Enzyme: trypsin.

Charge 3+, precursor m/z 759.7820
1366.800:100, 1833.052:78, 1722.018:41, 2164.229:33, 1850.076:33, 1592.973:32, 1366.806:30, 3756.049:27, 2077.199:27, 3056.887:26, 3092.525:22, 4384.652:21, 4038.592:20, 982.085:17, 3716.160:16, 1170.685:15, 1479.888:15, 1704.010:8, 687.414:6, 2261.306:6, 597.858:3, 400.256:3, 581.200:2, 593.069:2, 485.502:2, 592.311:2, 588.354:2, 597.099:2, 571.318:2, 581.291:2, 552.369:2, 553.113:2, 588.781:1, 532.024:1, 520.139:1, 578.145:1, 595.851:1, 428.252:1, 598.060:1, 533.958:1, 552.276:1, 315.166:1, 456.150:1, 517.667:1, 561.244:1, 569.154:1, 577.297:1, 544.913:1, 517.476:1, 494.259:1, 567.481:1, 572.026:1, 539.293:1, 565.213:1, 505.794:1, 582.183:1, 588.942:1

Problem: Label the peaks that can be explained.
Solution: 687.41 (y6); 1170.69 (y10); 1366.81 (y12); 1479.89 (y13); 1592.97 (y14); 1722.02 (y15); 1850.08 (y16); 982.09 (y17 2+); 2077.20 (y18); 2164.23 (y19); 315.17 (b3); 428.25 (b4); 571.32 (y5-NH3); 1704.01 (y15-H2O); 1833.05 (y16-NH3); 400.26 (a4)

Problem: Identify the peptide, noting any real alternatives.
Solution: ISNIQELLPVLEQIVQQGKK [0.99]

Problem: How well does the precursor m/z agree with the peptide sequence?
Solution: The calculated value is m/z 759.7774, and the resulting error is +6.0 ppm.

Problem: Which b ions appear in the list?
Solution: b3 and b4.

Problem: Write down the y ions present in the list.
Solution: y6, y10, y12, y13, y14, y15, y16, y17, y18 and y19.